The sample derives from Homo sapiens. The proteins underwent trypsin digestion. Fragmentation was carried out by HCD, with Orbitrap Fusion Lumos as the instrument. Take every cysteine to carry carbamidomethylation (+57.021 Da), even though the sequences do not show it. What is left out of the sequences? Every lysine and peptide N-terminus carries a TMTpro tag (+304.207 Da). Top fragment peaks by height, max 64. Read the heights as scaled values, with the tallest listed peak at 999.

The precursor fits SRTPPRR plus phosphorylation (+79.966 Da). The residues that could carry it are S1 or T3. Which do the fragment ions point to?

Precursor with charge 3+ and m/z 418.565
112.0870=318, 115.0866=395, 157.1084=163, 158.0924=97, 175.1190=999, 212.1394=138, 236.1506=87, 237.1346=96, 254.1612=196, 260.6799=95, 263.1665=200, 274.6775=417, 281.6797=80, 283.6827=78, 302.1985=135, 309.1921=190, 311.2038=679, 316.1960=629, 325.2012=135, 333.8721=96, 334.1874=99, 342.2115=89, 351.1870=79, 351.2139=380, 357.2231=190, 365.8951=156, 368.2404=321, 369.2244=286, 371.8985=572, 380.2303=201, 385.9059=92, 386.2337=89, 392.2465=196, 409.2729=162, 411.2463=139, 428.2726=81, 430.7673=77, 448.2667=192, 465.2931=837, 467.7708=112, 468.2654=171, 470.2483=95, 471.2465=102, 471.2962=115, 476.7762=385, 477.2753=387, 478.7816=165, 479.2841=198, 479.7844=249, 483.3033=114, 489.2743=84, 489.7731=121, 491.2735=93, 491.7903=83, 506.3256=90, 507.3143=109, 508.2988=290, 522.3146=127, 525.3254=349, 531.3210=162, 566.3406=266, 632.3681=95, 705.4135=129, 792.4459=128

Site: T3. Peptide: SRT[Phospho]PPRR. T3 accounts for b2++ at 274.6775 and b1 at 392.2465, which S1 cannot do.

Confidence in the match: near certain
Matched peaks:
y1 175.1190
b3-H3PO4++ 316.1960
b2++ 274.6775
int PPR 351.2139
y4 525.3254
immonium R-NH3 112.0870
y4-NH3 508.2988
y4++ 263.1665
b1 392.2465
y1-H2O 157.1084
b2-NH3 531.3210
y3-NH3 411.2463
y4-H2O 507.3143
y1-NH3 158.0924
p-H3PO4+++ 385.9059
y3 428.2726